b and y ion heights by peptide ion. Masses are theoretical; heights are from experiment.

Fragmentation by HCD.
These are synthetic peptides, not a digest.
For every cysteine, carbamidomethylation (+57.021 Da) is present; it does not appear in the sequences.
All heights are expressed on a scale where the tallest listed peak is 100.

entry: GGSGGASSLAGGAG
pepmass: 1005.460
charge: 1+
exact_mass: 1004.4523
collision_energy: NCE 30
mzs: [202.082, 259.104, 261.119, 316.125, 332.156, 387.162, 445.241, 474.194, 532.273, 561.226, 619.305, 674.310, 745.348, 802.369, 859.390, 930.428]
intensities: [12, 14, 22, 16, 42, 28, 44, 36, 42, 44, 12, 90, 100, 38, 44, 42]
ion: ["b3", "b4", "y4", "b5", "y5", "b6", "y6", "b7", "y7", "b8", "y8", "b9", "b10", "b11", "b12", "b13"]

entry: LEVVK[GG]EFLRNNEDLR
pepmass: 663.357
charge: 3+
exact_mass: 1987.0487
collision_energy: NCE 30
mzs: [175.119, 243.134, 288.203, 342.202, 403.230, 458.733, 515.275, 588.810, 646.315, 653.331, 683.409, 760.358, 774.400, 823.934, 850.934, 873.468, 937.990]
intensities: [6, 52, 42, 14, 2, 4, 2, 8, 3, 16, 2, 2, 51, 59, 2, 100, 30]
ion: ["y1", "b2", "y2", "b3", "y3", "y7²⁺", "y8²⁺", "y9²⁺", "y5", "y10²⁺", "b5", "y6", "y11²⁺", "y12²⁺", "b13²⁺", "y13²⁺", "y14²⁺"]

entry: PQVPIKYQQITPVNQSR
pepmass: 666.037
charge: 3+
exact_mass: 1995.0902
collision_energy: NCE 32
mzs: [175.119, 226.119, 262.151, 325.187, 350.690, 390.210, 477.774, 504.252, 535.324, 603.321, 700.374, 731.394, 801.421, 836.462, 911.497, 914.505, 954.541, 1042.564, 1082.599, 1170.623, 1333.686, 1461.781, 1574.865]
intensities: [21, 100, 4, 23, 6, 4, 2, 12, 5, 6, 64, 8, 36, 6, 2, 23, 4, 19, 2, 15, 19, 4, 2]
ion: ["y1", "b2", "y2", "b3", "y6²⁺", "y3", "b8²⁺", "y4", "b5", "y5", "y6", "y12²⁺", "y7", "y14²⁺", "b16²⁺", "y8", "b8", "y9", "b9", "y10", "y11", "y12", "y13"]

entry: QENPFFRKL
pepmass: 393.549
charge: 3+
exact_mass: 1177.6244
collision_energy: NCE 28
mzs: [132.102, 258.108, 260.197, 282.187, 355.721, 372.151, 404.247, 416.298, 460.225, 461.269, 469.204, 524.272, 525.790, 563.366, 710.435, 807.488]
intensities: [7, 4, 4, 5, 14, 5, 100, 11, 4, 14, 2, 16, 2, 85, 39, 18]
ion: ["y1", "b2", "y2", "y4²⁺", "y5²⁺", "b3", "y6²⁺", "y3", "b7²⁺", "y7²⁺", "b4", "b8²⁺", "y8²⁺", "y4", "y5", "y6"]

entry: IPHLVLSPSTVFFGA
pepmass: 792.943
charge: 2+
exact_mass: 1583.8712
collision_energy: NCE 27
mzs: [147.076, 211.144, 294.145, 348.203, 429.266, 441.213, 461.287, 472.782, 523.306, 540.282, 560.355, 572.840, 641.329, 646.374, 673.440, 719.908, 748.419, 760.472, 825.414, 912.446, 944.556, 1045.604, 1144.672, 1291.741, 1438.809]
intensities: [12, 2, 100, 7, 2, 41, 7, 2, 30, 5, 29, 62, 2, 58, 27, 20, 10, 34, 9, 5, 7, 40, 99, 96, 3]
ion: ["y2", "b2", "y3", "b3", "b8²⁺", "y4", "b4", "b9²⁺", "b10²⁺", "y5", "b5", "b11²⁺", "y6", "b12²⁺", "b6", "b13²⁺", "b14²⁺", "b7", "y8", "y9", "b9", "b10", "b11", "b12", "b13"]

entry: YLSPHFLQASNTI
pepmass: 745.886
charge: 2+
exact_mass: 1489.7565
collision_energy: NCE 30
mzs: [132.102, 233.150, 277.155, 347.193, 364.187, 493.758, 505.262, 529.277, 564.296, 572.793, 598.298, 629.814, 633.320, 680.338, 745.367, 858.451, 986.509, 1030.532, 1057.547, 1127.584, 1144.579, 1214.616, 1258.621, 1359.669]
intensities: [18, 100, 74, 8, 29, 12, 5, 10, 12, 5, 28, 5, 6, 36, 36, 43, 58, 15, 58, 28, 44, 15, 47, 5]
ion: ["y1", "y2", "b2", "y3", "b3", "b8²⁺", "y5", "b9²⁺", "y10²⁺", "b10²⁺", "b5", "b11²⁺", "y6", "b12²⁺", "b6", "b7", "b8", "y9", "b9", "y10", "b10", "y11", "b11", "b12"]

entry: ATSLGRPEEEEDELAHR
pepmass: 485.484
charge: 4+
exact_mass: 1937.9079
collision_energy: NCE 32
mzs: [156.593, 173.092, 175.119, 192.111, 248.653, 312.178, 313.174, 370.688, 383.215, 435.209, 496.299, 522.910, 560.604, 589.615, 625.342, 677.299, 740.369, 783.861, 840.403, 869.411, 883.919, 941.469, 998.454, 1353.592]
intensities: [6, 45, 36, 11, 13, 32, 12, 10, 100, 5, 64, 27, 16, 27, 32, 9, 47, 72, 23, 21, 5, 3, 4, 4]
ion: ["y2²⁺", "b2", "y1", "y3²⁺", "y4²⁺", "y2", "y5²⁺", "y6²⁺", "y3", "y7²⁺", "y4", "y13³⁺", "y14³⁺", "y15³⁺", "y5", "y11²⁺", "y6", "y13²⁺", "y14²⁺", "y7", "y15²⁺", "b9", "y8", "y11"]

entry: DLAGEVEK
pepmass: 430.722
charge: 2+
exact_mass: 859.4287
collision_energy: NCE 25
mzs: [147.113, 229.118, 276.155, 300.155, 316.666, 357.177, 373.208, 375.224, 486.219, 504.266, 561.288, 632.325]
intensities: [2, 30, 4, 4, 1, 1, 2, 3, 2, 1, 28, 100]
ion: ["y1", "b2", "y2", "b3", "y6²⁺", "b4", "y7²⁺", "y3", "b5", "y4", "y5", "y6"]